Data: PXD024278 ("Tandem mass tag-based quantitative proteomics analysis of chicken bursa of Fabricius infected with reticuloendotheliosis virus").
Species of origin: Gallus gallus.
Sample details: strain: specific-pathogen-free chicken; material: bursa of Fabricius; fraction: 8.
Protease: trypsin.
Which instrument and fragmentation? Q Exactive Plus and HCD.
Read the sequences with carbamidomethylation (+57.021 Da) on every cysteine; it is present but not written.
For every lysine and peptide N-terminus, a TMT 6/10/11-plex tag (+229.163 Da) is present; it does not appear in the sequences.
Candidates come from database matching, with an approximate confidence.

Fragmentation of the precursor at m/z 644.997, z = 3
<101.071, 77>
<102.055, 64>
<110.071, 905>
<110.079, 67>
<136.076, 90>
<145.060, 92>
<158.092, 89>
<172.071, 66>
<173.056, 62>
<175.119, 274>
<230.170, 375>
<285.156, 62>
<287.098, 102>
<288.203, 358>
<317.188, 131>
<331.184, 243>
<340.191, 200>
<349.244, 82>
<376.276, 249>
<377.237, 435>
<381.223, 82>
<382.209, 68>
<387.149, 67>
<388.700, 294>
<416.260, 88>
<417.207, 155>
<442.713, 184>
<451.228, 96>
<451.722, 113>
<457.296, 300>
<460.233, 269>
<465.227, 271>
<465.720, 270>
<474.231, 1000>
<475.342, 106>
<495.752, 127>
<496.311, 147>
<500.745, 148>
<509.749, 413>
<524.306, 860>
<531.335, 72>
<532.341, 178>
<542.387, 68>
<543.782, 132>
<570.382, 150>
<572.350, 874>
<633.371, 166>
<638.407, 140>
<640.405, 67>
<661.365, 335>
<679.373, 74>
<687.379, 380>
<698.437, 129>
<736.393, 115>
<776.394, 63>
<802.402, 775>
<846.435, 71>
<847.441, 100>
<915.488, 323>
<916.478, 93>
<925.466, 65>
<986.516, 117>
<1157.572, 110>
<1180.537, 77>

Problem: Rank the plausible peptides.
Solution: FFHN(deam)GNAIDDGVQIR
Assignment confidence: 99%

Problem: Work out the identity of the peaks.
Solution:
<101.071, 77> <Imm-Q>
<102.055, 64> <n/a>
<110.071, 905> <Imm-H>
<110.079, 67> <n/a>
<136.076, 90> <n/a>
<145.060, 92> <int. N(deam)G-CO>
<158.092, 89> <y1-NH3>
<172.071, 66> <int. GN>
<173.056, 62> <int. N(deam)G>
<175.119, 274> <y1>
<230.170, 375> <intact tag>
<285.156, 62> <int. GVQ>
<287.098, 102> <int. N(deam)GN>
<288.203, 358> <y2>
<317.188, 131> <n/a>
<331.184, 243> <b3++>
<340.191, 200> <n/a>
<349.244, 82> <a1>
<376.276, 249> <n/a>
<377.237, 435> <b1>
<381.223, 82> <n/a>
<382.209, 68> <n/a>
<387.149, 67> <int. DDGV>
<388.700, 294> <b4++>
<416.260, 88> <y3>
<417.207, 155> <b5++>
<442.713, 184> <n/a>
<451.228, 96> <n/a>
<451.722, 113> <n/a>
<457.296, 300> <n/a>
<460.233, 269> <n/a>
<465.227, 271> <b6-H2O++>
<465.720, 270> <b6-NH3++>
<474.231, 1000> <b6++>
<475.342, 106> <n/a>
<495.752, 127> <n/a>
<496.311, 147> <a2>
<500.745, 148> <b7-H2O++>
<509.749, 413> <b7++>
<524.306, 860> <b2>
<531.335, 72> <n/a>
<532.341, 178> <n/a>
<542.387, 68> <n/a>
<543.782, 132> <n/a>
<570.382, 150> <n/a>
<572.350, 874> <y5>
<633.371, 166> <a3>
<638.407, 140> <n/a>
<640.405, 67> <n/a>
<661.365, 335> <b3>
<679.373, 74> <n/a>
<687.379, 380> <y6>
<698.437, 129> <n/a>
<736.393, 115> <n/a>
<776.394, 63> <b4>
<802.402, 775> <y7>
<846.435, 71> <n/a>
<847.441, 100> <n/a>
<915.488, 323> <y8>
<916.478, 93> <n/a>
<925.466, 65> <n/a>
<986.516, 117> <y9>
<1157.572, 110> <n/a>
<1180.537, 77> <n/a>

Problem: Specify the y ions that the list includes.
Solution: y1, y2, y3, y5, y6, y7, y8 and y9.

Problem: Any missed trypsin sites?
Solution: No missed sites.